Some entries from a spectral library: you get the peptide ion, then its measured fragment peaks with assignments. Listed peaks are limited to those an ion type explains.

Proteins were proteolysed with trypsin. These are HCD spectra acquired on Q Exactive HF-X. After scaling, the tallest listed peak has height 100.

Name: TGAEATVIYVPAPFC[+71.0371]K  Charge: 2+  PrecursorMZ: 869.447
120.081 24.27% = imm. F, 129.066 10.38% = int. GA, 129.102 21.89% = y1-H2O, 130.087 6.98% = y1-NH3, 136.076 20.17% = imm. Y,
147.113 11.47% = y1, 159.076 16.39% = b2, 201.087 10.27% = int. AE, 201.122 6.98% = int. TV, 212.103 6.35% = b3-H2O,
230.114 16.70% = b3, 258.109 8.38% = int. GAE, 272.125 7.72% = int. AEA, 321.159 13.66% = y2, 341.146 12.26% = b4-H2O,
359.156 17.60% = b4, 419.173 6.27% = int. PFC[+71.0371], 430.192 12.51% = b5, 513.230 21.63% = b6-H2O, 565.280 63.96% = y4,
612.300 25.98% = b7-H2O, 733.370 100.00% = y6, 832.438 19.56% = y7, 995.502 28.15% = y8, 1108.584 32.03% = y9,
1207.660 12.05% = y10
Reliability: strong